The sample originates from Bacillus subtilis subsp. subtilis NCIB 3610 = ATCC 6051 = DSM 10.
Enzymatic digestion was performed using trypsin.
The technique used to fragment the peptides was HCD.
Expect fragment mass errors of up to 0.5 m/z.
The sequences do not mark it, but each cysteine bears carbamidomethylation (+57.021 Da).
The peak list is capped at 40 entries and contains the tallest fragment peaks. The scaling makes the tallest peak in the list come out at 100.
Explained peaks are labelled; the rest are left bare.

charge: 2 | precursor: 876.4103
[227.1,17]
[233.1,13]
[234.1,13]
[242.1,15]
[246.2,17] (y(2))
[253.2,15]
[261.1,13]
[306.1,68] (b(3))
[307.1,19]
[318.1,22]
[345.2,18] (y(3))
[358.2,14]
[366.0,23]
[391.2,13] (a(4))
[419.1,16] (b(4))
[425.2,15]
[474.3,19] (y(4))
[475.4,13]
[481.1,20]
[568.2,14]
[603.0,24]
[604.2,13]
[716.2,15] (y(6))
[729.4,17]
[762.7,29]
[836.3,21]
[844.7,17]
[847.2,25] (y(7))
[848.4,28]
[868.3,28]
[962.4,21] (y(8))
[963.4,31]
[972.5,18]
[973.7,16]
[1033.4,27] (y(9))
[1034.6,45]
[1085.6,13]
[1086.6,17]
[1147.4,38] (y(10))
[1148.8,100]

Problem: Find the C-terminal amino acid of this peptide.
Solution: That is arginine (R).

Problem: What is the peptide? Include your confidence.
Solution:
#1 TGM[+15.9949]LWNADMIEEVAR | 99%

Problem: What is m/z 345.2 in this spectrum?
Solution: Ion: y(3). m/z: 345.2. Corresponds to the last 3 residues (VAR), charge 1+.

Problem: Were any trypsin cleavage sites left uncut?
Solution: None.